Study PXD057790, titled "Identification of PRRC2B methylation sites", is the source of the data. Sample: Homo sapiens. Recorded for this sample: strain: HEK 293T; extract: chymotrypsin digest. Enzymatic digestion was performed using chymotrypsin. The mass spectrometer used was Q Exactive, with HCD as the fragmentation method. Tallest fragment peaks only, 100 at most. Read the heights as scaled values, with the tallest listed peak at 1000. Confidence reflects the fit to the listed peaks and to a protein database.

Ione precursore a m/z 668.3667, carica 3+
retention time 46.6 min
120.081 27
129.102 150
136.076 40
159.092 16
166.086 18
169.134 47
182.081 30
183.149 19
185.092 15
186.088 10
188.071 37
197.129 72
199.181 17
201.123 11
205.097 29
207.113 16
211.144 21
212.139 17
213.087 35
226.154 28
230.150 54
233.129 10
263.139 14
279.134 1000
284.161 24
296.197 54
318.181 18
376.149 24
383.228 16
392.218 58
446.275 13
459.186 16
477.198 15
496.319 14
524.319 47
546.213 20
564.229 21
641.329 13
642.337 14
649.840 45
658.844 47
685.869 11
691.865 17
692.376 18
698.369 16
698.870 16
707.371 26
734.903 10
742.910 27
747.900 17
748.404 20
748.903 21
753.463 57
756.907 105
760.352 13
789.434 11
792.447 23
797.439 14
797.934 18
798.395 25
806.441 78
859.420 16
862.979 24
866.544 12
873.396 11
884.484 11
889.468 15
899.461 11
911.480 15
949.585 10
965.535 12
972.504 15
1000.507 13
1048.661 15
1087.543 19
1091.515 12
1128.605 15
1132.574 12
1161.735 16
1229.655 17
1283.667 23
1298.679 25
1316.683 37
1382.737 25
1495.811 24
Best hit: TKPKGQLPDYTSPVVLPY (near certain, 99%)
PTMs: none; Chemical formula: C94H147N21O27; Calculated monoisotopic mass: 2002.0775 Da; Protein: Developmentally-regulated GTP-binding protein 1 (DRG1, Q9Y295); Residues: 296-313; Species: Homo sapiens; Observed mass: 2002.078 Da; Order not fixed by the main ion series: T1-K2, P3-L7, P8-D9
Assigned peaks: y(2) 279.13, b(14) 2+ 756.91, b(15) 2+ 806.44, int. PV 197.13, y(3) 392.22, b(7) 753.46, int. PVV 296.20, b(2) 230.15, b(12) 2+ 658.84, int. PKGQL 524.32, int. PV-CO 169.13, b(12)-H2O 2+ 649.84, Imm-Y 136.08, b(12) 1316.68, int. PD 213.09, y(1) 182.08, int. KP 226.15, b(13) 2+ 707.37, b(12)-H2O 1298.68, int. SPV 284.16, b(16) 2+ 862.98, int. PDY 376.15, int. LP 211.14, b(14)-H2O 2+ M+2 748.90, int. PDYTS 564.23, b(14)-H2O 2+ M+1 748.40, int. LP-CO 183.15, b(15)-NH3 2+ 797.93, b(11) 1229.66, b(2)-H2O 212.14, b(14)-H2O 2+ 747.90, b(13)-H2O 2+ M+1 698.87, int. SPVV 383.23, b(13)-H2O 2+ 698.37, b(10) 1128.61, int. SP 185.09, int. PDYT 477.20, b(15)-H2O 2+ 797.44, b(9) 965.54, int. GQ 186.09